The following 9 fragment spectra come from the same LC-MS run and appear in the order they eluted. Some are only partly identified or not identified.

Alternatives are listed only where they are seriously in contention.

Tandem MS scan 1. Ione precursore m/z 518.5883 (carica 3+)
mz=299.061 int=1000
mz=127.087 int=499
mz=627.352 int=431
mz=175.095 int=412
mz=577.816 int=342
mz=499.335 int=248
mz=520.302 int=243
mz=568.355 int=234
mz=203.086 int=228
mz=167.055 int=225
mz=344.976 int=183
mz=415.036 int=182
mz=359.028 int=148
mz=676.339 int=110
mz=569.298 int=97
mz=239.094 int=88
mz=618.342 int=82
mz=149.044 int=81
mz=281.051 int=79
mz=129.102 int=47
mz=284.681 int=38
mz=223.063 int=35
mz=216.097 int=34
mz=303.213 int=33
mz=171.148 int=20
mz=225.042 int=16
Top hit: AMVDSQQKS[Phospho]PVKR 99%
Molecular formula: C61H109N20O23PS; Intensity explained: 39%; From protein: Dystonin (DST, Q03001); Residues the ladder does not order: A1-M2, V3-D4, S5-S9, P10-V11, K12-R13
Fragment assignments: 303.213 -> y2, 499.335 -> y4, 569.298 -> y9(2+), 676.339 -> y11(2+), 203.086 -> b2, 568.355 -> y5-H3PO4, 284.681 -> y5-H3PO4(2+), 520.302 -> y9-H3PO4(2+), 577.816 -> y10-H3PO4(2+), 627.352 -> y11-H3PO4(2+)

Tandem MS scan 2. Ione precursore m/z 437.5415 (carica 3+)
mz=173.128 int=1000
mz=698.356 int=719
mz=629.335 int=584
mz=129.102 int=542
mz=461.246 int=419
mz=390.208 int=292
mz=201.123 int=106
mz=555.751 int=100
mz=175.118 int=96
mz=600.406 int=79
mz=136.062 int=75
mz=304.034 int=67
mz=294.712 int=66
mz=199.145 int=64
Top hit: SLGEKS[Phospho]PAASGAR 99%
Molecular formula: C50H88N17O22P; Intensity explained: 79%; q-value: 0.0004; From protein: Surfeit locus protein 6 (SURF6, O75683); Residues the ladder does not order: S1-L2, G3-S6, P7-A8, S10-A12
Fragment assignments: 175.118 -> y1, 390.208 -> y4, 461.246 -> y5, 629.335 -> y7, 555.751 -> y11(2+), 201.123 -> b2, 698.356 -> y8-H3PO4, 173.128 -> a2

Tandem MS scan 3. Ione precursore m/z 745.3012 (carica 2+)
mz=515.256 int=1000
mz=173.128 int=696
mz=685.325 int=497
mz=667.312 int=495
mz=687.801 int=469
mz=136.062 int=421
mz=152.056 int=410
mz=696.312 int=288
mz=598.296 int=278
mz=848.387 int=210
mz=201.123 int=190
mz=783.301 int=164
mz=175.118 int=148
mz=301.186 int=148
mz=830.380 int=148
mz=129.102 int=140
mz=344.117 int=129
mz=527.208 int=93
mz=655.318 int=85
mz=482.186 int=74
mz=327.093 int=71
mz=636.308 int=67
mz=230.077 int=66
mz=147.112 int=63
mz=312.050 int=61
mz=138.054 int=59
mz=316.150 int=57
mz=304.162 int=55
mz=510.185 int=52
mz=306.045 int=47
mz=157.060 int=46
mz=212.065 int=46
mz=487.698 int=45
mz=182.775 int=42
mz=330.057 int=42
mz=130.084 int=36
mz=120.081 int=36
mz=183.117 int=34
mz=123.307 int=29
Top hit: SLDNNYST[Phospho]PNER 95%
Molecular formula: C57H89N18O27P; Intensity explained: 55%; From protein: Catenin delta-1 (CTNND1, O60716); Residues the ladder does not order: S1-L2, N4-Y6, S7-T8, P9-N10
Fragment assignments: 175.118 -> y1, 304.162 -> y2, 515.256 -> y4, 783.301 -> y6, 201.123 -> b2, 316.150 -> b3, 598.296 -> y5-H3PO4, 685.325 -> y6-H3PO4, 848.387 -> y7-H3PO4, 527.208 -> b5-NH3, 173.128 -> a2, 696.312 -> p-H3PO4(2+), 230.077 -> int. DN, 344.117 -> int. DNN

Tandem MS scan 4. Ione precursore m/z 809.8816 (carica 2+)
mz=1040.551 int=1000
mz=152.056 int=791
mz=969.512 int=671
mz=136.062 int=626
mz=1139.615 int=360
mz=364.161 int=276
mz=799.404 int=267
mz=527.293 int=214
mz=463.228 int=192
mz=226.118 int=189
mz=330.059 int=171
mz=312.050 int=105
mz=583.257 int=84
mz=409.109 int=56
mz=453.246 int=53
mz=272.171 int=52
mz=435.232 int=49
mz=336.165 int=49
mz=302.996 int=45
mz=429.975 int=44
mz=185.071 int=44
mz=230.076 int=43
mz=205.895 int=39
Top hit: SS[Phospho]PGAVAGLSNAPGTPR 70%; or S[Phospho]SPGAVAGLSNAPGTPR 20%
The peaks do not settle the modification site.
From protein: Single-stranded DNA-binding protein 4 (SSBP4, Q9BWG4)
Fragment assignments, assuming the first: 272.171 -> y2, 527.293 -> y5, 799.404 -> y8, 969.512 -> y10, 1040.551 -> y11, 1139.615 -> y12, 409.109 -> b4, 226.118 -> int. PGA, 453.246 -> int. PGAVAG

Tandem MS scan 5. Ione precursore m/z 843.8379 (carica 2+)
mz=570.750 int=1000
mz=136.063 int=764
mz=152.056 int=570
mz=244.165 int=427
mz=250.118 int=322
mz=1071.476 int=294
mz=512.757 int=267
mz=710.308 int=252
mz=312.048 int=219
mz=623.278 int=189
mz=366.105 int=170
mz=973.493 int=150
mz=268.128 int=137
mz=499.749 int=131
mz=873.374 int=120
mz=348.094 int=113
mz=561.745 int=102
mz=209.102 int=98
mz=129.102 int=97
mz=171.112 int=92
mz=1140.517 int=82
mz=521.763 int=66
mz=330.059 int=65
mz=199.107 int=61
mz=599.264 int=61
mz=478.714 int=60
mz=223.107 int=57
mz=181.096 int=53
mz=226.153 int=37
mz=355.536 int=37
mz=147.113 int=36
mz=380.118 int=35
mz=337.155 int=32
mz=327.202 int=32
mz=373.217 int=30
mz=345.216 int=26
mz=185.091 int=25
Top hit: YS[Phospho]PTSPTYSPTT[Phospho]PK 55%; or YS[Phospho]PTSPTYSPT[Phospho]TPK 15%; or YSPTS[Phospho]PTYSPTT[Phospho]PK 15%
The peaks do not settle the modification site.
From protein: DNA-directed RNA polymerase II subunit RPB1 (POLR2A, P24928)
Fragment assignments, assuming the first: 147.113 -> y1, 244.165 -> y2, 623.278 -> y5, 710.308 -> y6, 873.374 -> y7, 1071.476 -> y9, 129.102 -> y1-H2O, 226.153 -> y2-H2O, 327.202 -> y3-H3PO4, 478.714 -> y8-H2O(2+), 973.493 -> y9-H3PO4, 570.750 -> y10-H2O(2+), 171.112 -> int. PT-CO, 181.096 -> int. PT-H2O, 185.091 -> int. SP, 199.107 -> int. PT, 348.094 -> int. S[Phospho]PT-H2O, 366.105 -> int. S[Phospho]PT, 380.118 -> int. PTT[Phospho]

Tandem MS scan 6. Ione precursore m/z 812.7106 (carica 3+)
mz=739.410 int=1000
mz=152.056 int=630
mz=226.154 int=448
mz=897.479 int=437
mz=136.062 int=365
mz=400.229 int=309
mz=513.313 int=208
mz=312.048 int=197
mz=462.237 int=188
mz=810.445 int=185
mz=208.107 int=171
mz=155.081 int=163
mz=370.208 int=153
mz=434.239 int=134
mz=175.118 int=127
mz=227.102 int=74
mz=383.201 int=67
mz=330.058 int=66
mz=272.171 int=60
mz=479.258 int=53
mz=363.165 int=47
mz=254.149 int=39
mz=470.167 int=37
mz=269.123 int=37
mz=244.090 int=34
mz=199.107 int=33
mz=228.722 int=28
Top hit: QPPGVPNGPSS[Phospho]PTNESAPELPQR 60%; or QPPGVPNGPS[Phospho]SPTNESAPELPQR 20%; or QPPGVPNGPSSPT[Phospho]NESAPELPQR 10%
The peaks do not settle the modification site.
From protein: WAS/WASL-interacting protein family member 2 (WIPF2, Q8TF74)
Fragment assignments, assuming the first: 175.118 -> y1, 400.229 -> y3, 513.313 -> y4, 739.410 -> y6, 370.208 -> y6(2+), 810.445 -> y7, 897.479 -> y8, 479.258 -> b5, 383.201 -> y3-NH3, 208.107 -> b2-H2O, 363.165 -> b4-NH3, 462.237 -> b5-NH3, 155.081 -> int. PG, 199.107 -> int. PT, 227.102 -> int. PE, 244.090 -> int. NE, 254.149 -> int. PGV, 269.123 -> int. PNG

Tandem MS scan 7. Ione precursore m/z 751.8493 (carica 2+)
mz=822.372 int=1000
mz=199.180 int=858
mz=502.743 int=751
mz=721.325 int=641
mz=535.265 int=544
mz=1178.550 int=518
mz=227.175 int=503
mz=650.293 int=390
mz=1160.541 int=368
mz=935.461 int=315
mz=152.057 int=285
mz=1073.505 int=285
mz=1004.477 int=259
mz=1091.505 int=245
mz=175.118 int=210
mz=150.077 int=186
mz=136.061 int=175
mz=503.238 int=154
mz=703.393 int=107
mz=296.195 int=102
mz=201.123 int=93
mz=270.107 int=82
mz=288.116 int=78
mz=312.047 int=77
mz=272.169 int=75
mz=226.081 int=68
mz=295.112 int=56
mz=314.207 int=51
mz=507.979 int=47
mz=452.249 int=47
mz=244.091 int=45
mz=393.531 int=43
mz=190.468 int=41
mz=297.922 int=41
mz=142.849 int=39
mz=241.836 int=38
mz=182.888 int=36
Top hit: LLSSS[Phospho]LTADC[Carbamidomethyl]SLR 95%
Molecular formula: C58H104N17O25PS; Intensity explained: 73%; From protein: N-alpha-acetyltransferase 30 (NAA30, Q147X3); Residues the ladder does not order: S4-S5, C10-L12
Fragment assignments: 175.118 -> y1, 535.265 -> y4, 650.293 -> y5, 721.325 -> y6, 822.372 -> y7, 935.461 -> y8, 227.175 -> b2, 314.207 -> b3, 1004.477 -> y9-H3PO4, 502.743 -> y9-H3PO4(2+), 1091.505 -> y10-H3PO4, 1178.550 -> y11-H3PO4, 296.195 -> b3-H2O, 199.180 -> a2, 201.123 -> int. LS

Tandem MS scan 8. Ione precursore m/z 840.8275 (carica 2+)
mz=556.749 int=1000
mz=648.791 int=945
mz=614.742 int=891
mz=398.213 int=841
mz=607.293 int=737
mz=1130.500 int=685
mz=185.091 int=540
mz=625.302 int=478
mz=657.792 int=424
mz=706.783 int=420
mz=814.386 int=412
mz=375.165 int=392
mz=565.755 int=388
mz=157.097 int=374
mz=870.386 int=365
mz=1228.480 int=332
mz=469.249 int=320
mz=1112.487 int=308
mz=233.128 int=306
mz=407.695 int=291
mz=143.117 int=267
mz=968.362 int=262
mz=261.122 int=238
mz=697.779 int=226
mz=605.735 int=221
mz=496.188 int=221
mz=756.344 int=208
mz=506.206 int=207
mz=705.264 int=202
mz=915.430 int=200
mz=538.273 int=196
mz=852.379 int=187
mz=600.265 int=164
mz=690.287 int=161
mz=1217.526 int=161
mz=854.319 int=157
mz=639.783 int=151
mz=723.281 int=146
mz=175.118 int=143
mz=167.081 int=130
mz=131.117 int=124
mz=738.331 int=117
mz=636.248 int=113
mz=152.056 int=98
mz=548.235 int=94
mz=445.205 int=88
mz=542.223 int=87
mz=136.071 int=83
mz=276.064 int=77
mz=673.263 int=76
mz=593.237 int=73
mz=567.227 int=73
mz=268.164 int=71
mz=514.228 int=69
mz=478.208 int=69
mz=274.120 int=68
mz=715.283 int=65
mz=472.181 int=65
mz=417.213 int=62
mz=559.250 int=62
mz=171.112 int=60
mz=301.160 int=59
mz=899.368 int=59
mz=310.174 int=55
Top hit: GLPSPYNMSS[Phospho]APGS[Phospho]R 70%; or GLPSPYNMS[Phospho]SAPGS[Phospho]R 30%
The peaks do not settle the modification site.
From protein: Desmoplakin (DSP, P15924)
Fragment assignments, assuming the first: 175.118 -> y1, 496.188 -> y4, 567.227 -> y5, 171.112 -> b2, 268.164 -> b3, 301.160 -> y3-H3PO4, 398.213 -> y4-H3PO4, 469.249 -> y5-H3PO4, 636.248 -> y6-H3PO4, 723.281 -> y7-H3PO4, 854.319 -> y8-H3PO4, 968.362 -> y9-H3PO4, 1228.480 -> y11-H3PO4, 614.742 -> y11-H3PO4(2+), 706.783 -> y13-H3PO4(2+), 143.117 -> a2, 375.165 -> int. PYN, 445.205 -> int. PSPY, 506.206 -> int. PYNM, 559.250 -> int. PSPYN, 593.237 -> int. PYNMS, 690.287 -> int. PSPYNM

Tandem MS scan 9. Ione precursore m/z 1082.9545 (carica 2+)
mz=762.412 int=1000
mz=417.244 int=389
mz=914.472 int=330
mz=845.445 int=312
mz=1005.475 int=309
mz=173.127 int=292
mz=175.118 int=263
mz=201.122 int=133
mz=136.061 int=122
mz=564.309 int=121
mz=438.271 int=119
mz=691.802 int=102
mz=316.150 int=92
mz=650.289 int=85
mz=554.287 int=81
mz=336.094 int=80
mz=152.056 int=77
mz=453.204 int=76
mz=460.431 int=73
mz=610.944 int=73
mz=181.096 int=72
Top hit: TVDSQGPT[Phospho]PVC[Carbamidomethyl]T[Phospho]PTFLER 75%; or TVDS[Phospho]QGPTPVC[Carbamidomethyl]T[Phospho]PTFLER 25%
The peaks do not settle the modification site.
From protein: MKI67 FHA domain-interacting nucleolar phosphoprotein (NIFK, Q9BYG3)
Fragment assignments, assuming the first: 175.118 -> y1, 417.244 -> y3, 564.309 -> y4, 762.412 -> y6, 650.289 -> y10(2+), 201.122 -> b2, 316.150 -> b3, 845.445 -> y7-H3PO4, 1005.475 -> y8-H3PO4, 691.802 -> y11-H3PO4(2+), 173.127 -> a2, 336.094 -> int. GPT[Phospho]

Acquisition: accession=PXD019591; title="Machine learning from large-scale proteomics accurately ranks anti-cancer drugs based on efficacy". Derived from Homo sapiens. Sample details: material: cancer cell line. Protein cleavage by trypsin. Analysis was carried out on Q Exactive Plus.